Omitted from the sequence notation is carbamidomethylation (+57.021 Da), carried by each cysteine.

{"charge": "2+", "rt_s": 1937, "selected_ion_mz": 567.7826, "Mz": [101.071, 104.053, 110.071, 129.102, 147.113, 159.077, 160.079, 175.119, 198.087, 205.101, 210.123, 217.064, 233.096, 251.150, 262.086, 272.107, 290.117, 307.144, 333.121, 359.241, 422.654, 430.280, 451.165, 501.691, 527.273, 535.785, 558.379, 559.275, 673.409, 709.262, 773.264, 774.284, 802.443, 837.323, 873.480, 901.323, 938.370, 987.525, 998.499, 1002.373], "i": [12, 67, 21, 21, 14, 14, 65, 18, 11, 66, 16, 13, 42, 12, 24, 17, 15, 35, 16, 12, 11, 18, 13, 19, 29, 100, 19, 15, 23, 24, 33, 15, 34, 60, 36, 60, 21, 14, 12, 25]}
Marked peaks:
* 104.053 = imm. M
* 175.119 = y1
* 198.087 = b2-CH4SO
* 262.086 = b2
* 333.121 = b3
* 359.241 = y3
* 430.280 = y4
* 535.785 = precursor-CH4SO++
* 558.379 = y5
* 559.275 = precursor-NH3++
* 802.443 = y7
* 873.480 = y8
* 987.525 = y9
Match: M(ox)NAEDKAALR, 0.99
Calculated monoisotopic mass: 1133.5499 Da
Precursor mass error: +0.7 ppm
Explained intensity: 35%
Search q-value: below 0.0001
Observed mass: 1133.551 Da
Probable second peptide in the scan: MTGAGM(ox)M(ox)DCK (2+), giving y1 147.113, b2 233.096, b3 290.117, y2 307.144, y6 773.264, y8 901.323, y9 1002.373

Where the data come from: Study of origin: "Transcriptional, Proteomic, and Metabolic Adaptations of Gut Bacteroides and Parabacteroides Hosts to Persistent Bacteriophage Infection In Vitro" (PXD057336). The sample was digested using trypsin. Run on Orbitrap Exploris 480, fragmented with HCD.